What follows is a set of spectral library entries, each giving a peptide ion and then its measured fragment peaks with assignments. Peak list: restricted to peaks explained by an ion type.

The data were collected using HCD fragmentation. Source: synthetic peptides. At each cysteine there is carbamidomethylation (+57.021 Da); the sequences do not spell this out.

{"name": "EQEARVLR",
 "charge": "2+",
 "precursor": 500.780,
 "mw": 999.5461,
 "masses": [491.775, 175.119, 307.708, 436.259, 726.426, 240.098, 597.382, 387.271, 526.346, 288.203, 798.447, 826.442, 258.109, 427.747, 369.140, 158.092, 713.357, 614.288, 241.081, 685.364, 112.087, 596.280, 808.437, 102.055, 695.352, 271.176, 372.232, 427.255, 157.108],
 "heights": [999, 716, 611, 504, 440, 388, 351, 270, 206, 200, 195, 187, 128, 125, 118, 112, 109, 108, 97, 96, 93, 88, 75, 73, 67, 61, 56, 49, 31],
 "annotation": ["parent-H2O++", "y(1)", "y(5)++", "y(7)++", "y(6)-NH3", "b(2)-H2O", "y(5)-NH3", "y(3)", "y(4)-NH3", "y(2)", "a(7)", "b(7)", "b(2)", "y(7)-NH3++", "b(3)-H2O", "y(1)-NH3", "b(6)", "b(5)", "b(2)-NH3", "a(6)", "R-NH3 immonium", "b(5)-H2O", "b(7)-H2O", "a(1)", "b(6)-H2O", "y(2)-NH3", "y(6)++", "y(7)-H2O++", "y(1)-H2O"]}
Probability correct: 99%

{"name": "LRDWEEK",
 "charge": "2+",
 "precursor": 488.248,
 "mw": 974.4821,
 "masses": [700.342, 258.145, 829.384, 147.113, 129.102, 276.155, 130.086, 385.219, 801.389, 672.347, 571.297, 479.243, 253.166, 591.277, 270.193, 706.304, 543.303, 387.188, 368.193, 350.674, 683.316, 845.380, 554.271, 405.197, 431.708, 302.114, 811.375, 431.156, 286.154, 682.328, 423.191, 316.128, 159.092],
 "heights": [999, 542, 513, 485, 480, 405, 348, 303, 303, 287, 233, 168, 135, 93, 75, 68, 63, 55, 44, 33, 29, 29, 25, 25, 23, 22, 22, 21, 19, 18, 16, 15, 14],
 "annotation": ["b(5)", "y(2)-H2O", "b(6)", "y(1)", "y(1)-H2O", "y(2)", "y(1)-NH3", "b(3)", "a(6)", "a(5)", "b(4)", "parent-H2O++", "b(2)-NH3", "y(4)", "b(2)", "y(5)", "a(4)", "y(3)-H2O", "b(3)-NH3", "b(5)++", "b(5)-NH3", "y(6)-NH3", "b(4)-NH3", "y(3)", "y(6)++", "internal-DW", "b(6)-H2O", "internal-DWE", "b(4)++", "b(5)-H2O", "y(6)-NH3++", "internal-WE", "W immonium"]}
Probability correct: 99%